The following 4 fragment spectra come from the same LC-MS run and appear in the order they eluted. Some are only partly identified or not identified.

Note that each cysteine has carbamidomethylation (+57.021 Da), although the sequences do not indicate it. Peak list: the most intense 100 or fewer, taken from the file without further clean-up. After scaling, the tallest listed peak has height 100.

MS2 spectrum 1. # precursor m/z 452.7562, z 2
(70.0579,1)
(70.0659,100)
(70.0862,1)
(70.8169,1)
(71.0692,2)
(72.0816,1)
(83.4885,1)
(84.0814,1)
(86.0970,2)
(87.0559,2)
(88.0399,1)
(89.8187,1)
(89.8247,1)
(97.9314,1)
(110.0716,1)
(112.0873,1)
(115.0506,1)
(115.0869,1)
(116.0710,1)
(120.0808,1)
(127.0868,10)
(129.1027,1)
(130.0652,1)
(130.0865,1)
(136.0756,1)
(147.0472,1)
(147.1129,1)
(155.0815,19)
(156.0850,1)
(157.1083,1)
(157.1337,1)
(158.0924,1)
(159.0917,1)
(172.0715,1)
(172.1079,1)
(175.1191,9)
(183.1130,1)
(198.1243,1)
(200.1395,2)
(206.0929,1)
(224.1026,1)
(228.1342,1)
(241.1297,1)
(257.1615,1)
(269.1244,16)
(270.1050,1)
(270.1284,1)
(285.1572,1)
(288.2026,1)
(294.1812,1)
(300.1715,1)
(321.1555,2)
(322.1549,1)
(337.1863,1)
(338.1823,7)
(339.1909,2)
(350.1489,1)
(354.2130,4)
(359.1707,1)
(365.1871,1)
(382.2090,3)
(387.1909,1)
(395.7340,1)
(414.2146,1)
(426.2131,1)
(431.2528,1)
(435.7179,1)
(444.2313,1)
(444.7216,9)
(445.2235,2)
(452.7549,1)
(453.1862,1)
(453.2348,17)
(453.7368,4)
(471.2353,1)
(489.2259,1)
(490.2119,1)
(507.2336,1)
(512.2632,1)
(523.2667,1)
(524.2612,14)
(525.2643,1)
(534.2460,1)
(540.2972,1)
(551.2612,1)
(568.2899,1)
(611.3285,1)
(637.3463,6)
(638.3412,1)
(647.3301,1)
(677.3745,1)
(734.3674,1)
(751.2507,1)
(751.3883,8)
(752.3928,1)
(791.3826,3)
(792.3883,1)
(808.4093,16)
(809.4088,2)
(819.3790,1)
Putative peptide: (+43.01)-ALHFVFK
Confidence in the match: 25%
Other contenders: none of these (prob. 75%)
Matched peaks: 72.0816 imm. V, 84.0814 imm. K-NH3, 86.0970 imm. L/I, 87.0559 a(1)+, 110.0716 imm. H, 115.0506 b(1)+, 120.0808 imm. F, 129.1027 y(1)-H2O+, 130.0865 y(1)-NH3+, 147.1129 y(1)+, 200.1395 a(2)+, 228.1342 b(2)+, 294.1812 y(2)+, 339.1909 y(5)++, 365.1871 b(3)+, 395.7340 y(6)++, 452.7549 p++, 512.2632 b(4)+, 611.3285 b(5)+, 677.3745 y(5)+

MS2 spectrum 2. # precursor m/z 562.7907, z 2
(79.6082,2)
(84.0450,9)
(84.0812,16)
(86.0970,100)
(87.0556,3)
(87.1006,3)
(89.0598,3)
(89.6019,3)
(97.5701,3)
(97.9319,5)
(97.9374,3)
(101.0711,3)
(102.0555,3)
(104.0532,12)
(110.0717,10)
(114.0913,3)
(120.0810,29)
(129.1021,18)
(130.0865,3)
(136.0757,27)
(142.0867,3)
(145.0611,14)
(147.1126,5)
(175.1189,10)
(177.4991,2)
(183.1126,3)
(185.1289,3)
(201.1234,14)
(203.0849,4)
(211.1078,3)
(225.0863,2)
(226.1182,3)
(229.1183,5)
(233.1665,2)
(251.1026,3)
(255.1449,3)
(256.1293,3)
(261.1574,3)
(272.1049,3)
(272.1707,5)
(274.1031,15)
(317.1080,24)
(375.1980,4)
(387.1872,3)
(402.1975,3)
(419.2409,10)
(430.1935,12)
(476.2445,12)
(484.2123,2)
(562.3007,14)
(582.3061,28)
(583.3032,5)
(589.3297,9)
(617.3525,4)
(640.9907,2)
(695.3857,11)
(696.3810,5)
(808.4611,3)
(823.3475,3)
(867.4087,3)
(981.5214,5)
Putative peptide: (+43.01)-TGDLLYFPR
Confidence in the match: 90%
Other contenders: none
Calculated monoisotopic mass: 1123.5662 Da
Precursor error: +0.6 ppm
Organism: Nematostella vectensis
Matched peaks: 86.0970 imm. L/I, 87.1006 imm. L/I iso1, 120.0810 imm. F, 136.0757 imm. Y, 145.0611 b(1)+, 175.1189 y(1)+, 201.1234 int. DL-CO, 229.1183 int. DL, 255.1449 y(2)-NH3+, 272.1707 y(2)+, 317.1080 b(3)+, 402.1975 a(4)+, 419.2409 y(3)+, 430.1935 b(4)+, 582.3061 y(4)+, 695.3857 y(5)+, 808.4611 y(6)+

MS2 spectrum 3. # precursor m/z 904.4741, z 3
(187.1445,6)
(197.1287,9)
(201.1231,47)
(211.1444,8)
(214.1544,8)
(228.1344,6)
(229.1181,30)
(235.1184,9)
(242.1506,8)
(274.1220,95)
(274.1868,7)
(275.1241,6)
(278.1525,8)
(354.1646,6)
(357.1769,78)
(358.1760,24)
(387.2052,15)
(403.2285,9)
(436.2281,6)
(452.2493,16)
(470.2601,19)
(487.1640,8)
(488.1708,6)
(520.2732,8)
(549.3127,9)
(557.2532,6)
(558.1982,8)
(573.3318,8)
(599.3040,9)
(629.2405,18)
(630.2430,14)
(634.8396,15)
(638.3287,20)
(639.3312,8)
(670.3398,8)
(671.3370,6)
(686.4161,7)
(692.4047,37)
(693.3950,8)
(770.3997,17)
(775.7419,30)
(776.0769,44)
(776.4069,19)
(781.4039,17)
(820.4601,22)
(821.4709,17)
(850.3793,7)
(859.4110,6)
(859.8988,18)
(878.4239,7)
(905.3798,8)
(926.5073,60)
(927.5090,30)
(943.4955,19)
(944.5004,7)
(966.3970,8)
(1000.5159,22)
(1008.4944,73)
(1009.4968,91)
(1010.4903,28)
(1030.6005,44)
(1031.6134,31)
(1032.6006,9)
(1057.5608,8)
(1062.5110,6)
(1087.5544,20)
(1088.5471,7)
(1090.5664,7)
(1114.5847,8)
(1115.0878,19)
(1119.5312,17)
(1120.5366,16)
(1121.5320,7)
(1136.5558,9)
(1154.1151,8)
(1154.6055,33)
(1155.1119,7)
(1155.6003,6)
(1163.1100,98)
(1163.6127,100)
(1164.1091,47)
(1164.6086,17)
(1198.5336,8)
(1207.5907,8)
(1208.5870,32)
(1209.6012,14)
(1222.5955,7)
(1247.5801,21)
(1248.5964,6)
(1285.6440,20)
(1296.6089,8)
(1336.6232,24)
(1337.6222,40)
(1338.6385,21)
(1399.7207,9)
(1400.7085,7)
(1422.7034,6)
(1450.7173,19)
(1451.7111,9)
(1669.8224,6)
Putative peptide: (+43.01)-VMLPPGHGPITGLINNMPHPFSTLK
Confidence in the match: 40%
Other contenders: none of these (prob. 60%)
Matched peaks: 274.1220 b(2)+, 275.1241 b(2)+ iso1, 387.2052 b(3)+, 520.2732 y(9)-H2O++, 638.3287 b(6)+, 639.3312 b(6)+ iso1, 692.4047 y(6)+, 775.7419 y(22)+++, 776.0769 y(22)+++ iso1, 776.4069 y(22)+++ iso2, 926.5073 y(8)+, 927.5090 y(8)+ iso1, 1114.5847 y(21)++, 1115.0878 y(21)++ iso1, 1154.1151 y(22)-H2O++, 1154.6055 y(22)-NH3++, 1155.1119 y(22)-NH3++ iso1, 1163.1100 y(22)++, 1163.6127 y(22)++ iso1, 1164.1091 y(22)++ iso2, 1164.6086 y(22)++ iso3, 1285.6440 y(11)+

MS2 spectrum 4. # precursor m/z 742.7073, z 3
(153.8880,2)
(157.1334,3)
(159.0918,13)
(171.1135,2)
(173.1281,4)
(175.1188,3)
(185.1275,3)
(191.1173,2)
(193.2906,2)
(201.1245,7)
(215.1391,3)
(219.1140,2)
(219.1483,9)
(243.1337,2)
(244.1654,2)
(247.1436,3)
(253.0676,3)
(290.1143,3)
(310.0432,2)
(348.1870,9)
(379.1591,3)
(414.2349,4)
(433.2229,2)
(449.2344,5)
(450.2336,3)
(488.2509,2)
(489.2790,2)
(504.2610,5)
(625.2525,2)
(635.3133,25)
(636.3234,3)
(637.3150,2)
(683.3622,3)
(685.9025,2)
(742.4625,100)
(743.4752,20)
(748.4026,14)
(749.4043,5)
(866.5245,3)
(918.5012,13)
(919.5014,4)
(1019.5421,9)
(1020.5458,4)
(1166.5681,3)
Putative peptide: VFWALTEGACATGLLWTGGSK picked at isotope +1
Confidence in the match: 90%
Other contenders: none
Calculated monoisotopic mass: 2224.0987 Da
Matched peaks: 157.1334 int. AL-CO, 159.0918 imm. W, 171.1135 int. GL, 185.1275 int. AL, 215.1391 int. LT, 219.1483 a(2)+, 247.1436 b(2)+, 348.1870 y(4)+, 433.2229 b(3)+, 449.2344 y(5)+, 450.2336 y(5)+ iso1, 504.2610 b(4)+, 635.3133 y(6)+, 748.4026 y(7)+, 749.4043 y(7)+ iso1, 918.5012 y(9)+, 919.5014 y(9)+ iso1, 1019.5421 y(10)+, 1020.5458 y(10)+ iso1

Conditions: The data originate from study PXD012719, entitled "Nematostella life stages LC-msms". The sample was sourced from Nematostella vectensis. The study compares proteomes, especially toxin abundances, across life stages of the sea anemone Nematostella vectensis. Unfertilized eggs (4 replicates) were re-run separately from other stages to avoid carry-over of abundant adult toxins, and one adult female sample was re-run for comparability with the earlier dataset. Digest: trypsin. These are HCD spectra acquired on Q Exactive.